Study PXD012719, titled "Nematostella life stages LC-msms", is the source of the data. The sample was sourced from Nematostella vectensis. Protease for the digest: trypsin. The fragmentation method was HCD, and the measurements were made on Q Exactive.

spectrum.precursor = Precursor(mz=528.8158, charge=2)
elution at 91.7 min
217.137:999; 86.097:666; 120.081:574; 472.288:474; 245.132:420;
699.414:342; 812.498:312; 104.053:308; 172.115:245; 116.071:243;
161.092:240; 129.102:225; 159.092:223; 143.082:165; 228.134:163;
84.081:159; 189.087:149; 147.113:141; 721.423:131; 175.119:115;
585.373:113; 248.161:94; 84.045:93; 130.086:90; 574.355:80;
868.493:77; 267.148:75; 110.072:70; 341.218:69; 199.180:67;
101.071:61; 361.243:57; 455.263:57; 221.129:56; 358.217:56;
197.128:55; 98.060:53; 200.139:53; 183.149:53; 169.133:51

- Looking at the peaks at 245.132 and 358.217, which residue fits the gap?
  The peaks are 113.085 apart, matching leucine or isoleucine (L/I) with residue mass 113.084.

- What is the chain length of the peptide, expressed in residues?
  Its length is 9 residues.

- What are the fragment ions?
  175.119,y1
472.288,y4
585.373,y5
699.414,y6
812.498,y7
245.132,b2
358.217,b3
455.263,y4-17
228.134,y4-17^2
217.137,a2
169.133,internal PV-28
197.128,internal PV
341.218,internal LLN
86.097,imm L/I
104.053,imm M

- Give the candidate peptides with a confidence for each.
  1. MLLNLPVTR, very high
Probable second peptide in the scan: STFFNVLTK, charge 2, m/z 528.79; its peaks: y1 147.113, b2 189.087, y2 248.161, y3 361.243, y5 574.355, y6 721.423, y7 868.493